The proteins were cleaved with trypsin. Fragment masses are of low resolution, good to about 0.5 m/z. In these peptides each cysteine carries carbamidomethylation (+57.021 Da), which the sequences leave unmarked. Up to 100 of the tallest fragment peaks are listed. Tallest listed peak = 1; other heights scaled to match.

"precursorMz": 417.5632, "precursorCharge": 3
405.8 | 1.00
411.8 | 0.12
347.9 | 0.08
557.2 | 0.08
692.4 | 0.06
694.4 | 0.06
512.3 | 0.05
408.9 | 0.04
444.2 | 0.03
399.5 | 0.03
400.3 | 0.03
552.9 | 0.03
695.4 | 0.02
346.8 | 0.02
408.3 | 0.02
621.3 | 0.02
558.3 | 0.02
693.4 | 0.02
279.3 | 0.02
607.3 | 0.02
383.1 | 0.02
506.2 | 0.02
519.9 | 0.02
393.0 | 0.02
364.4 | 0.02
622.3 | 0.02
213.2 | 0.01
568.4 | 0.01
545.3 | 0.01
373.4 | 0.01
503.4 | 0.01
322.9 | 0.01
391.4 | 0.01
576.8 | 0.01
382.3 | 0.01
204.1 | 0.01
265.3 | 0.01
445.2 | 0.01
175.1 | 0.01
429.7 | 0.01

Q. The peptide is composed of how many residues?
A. Residues: 11.

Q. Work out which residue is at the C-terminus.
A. Lysine (K).

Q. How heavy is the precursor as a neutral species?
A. Take the m/z, subtract 1.00728, multiply what remains by 3, and you get 1249.668 Da.

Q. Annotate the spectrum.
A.
y6	694.4
y6++	347.9
b4	444.2
b5 +L	557.2
prec-H2O+++	411.8
b4 isotope	445.2
b5 isotope	558.3
y6 isotope	695.4

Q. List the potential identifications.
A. EDKALSSLLM[Oxidation]K
Conf.: probable, 90%
Could also be: none